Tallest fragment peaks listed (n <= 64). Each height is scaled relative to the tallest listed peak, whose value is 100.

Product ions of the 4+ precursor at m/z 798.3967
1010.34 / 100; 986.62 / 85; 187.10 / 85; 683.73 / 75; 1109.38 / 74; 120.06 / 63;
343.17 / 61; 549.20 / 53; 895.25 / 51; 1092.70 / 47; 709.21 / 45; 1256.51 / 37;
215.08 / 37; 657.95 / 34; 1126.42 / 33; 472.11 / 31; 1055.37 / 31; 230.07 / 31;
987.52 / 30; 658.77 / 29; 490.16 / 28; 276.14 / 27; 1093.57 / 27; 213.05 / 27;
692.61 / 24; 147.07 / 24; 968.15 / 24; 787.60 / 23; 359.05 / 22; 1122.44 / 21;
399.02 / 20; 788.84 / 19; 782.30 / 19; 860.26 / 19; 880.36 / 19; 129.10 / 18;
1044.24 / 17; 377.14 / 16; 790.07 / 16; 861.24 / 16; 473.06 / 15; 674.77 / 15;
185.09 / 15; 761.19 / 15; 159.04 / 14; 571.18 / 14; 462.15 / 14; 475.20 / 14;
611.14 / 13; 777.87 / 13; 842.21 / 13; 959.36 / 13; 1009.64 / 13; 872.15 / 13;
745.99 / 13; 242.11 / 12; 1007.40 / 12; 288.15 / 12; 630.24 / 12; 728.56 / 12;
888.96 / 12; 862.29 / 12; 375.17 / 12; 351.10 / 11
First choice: SMGGGAGAGDVFPDPDGEPVEFKITEEIIKK (0.90)
PTMs: none
Calculated monoisotopic mass: 3189.5540 Da
Cleavages seen: 11 of 30
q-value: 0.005
Protein match: DNA topoisomerase 2 (Top2, P15348)
Residues: 1213-1243
Protein's organism: Drosophila melanogaster
Explained peaks: 986.62 = y17^2; 1109.38 = b23^2; 120.06 = immonium F; 1092.70 = y19^2; 276.14 = b3; 147.07 = y1; 787.60 = y13^2; 860.26 = b11; 880.36 = y15^2; 129.10 = y1-H2O; 1044.24 = y18^2; 761.19 = b10; 571.18 = b8-H2O; 1007.40 = b12; 630.24 = y5

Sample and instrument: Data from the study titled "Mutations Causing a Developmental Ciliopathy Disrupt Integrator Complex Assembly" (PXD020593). The study's record names Drosophila melanogaster and Homo sapiens. Peptides were generated by digestion with trypsin. Instrument used: Orbitrap Fusion. Fragment tolerance: 0.5 m/z.